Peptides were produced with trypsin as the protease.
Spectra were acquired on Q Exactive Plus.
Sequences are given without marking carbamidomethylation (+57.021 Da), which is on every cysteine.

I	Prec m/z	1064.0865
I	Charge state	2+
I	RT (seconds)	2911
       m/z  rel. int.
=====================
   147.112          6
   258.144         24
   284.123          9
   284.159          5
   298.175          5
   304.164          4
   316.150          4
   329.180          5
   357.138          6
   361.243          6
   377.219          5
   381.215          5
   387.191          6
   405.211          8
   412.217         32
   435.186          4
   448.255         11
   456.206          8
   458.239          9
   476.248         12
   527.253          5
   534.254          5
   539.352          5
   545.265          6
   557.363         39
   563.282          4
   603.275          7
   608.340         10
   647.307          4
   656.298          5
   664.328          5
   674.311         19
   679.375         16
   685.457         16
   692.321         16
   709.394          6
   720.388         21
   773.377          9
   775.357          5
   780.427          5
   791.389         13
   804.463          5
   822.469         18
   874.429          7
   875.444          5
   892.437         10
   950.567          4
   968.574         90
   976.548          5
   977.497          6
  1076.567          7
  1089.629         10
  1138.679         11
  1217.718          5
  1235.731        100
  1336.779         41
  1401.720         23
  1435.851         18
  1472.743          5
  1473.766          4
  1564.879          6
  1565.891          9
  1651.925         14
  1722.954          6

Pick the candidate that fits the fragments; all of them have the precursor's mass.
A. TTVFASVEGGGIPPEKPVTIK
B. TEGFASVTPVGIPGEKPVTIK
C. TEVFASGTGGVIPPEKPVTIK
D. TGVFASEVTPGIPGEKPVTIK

D; TGVFASEVTPGIPGEKPVTIK.

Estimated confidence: 0.99
Peak assignments:
  147.112 y1
  258.144 b3
  284.123 int(PGE)
  298.175 int(VTP)
  304.164 int(GVF)
  316.150 int(SEV)
  361.243 y3
  377.219 a4
  405.211 b4
  412.217 int(PGEK)
  435.186 int(FASE)
  448.255 a5
  458.239 b5-H2O
  476.248 b5
  539.352 y5-H2O
  545.265 b6-H2O
  557.363 y5
  563.282 b6
  608.340 int(PGEKPV)
  664.328 a7
  674.311 b7-H2O
  685.457 y6
  692.321 b7
  773.377 b8-H2O
  791.389 b8
  874.429 b9-H2O
  875.444 b18-NH3²⁺
  892.437 b9
  950.567 y9-H2O
  968.574 y9
  1138.679 y11
  1217.718 y12-H2O
  1235.731 y12
  1336.779 y13
  1435.851 y14
  1564.879 y15
  1565.891 y15 13C
  1651.925 y16
  1722.954 y17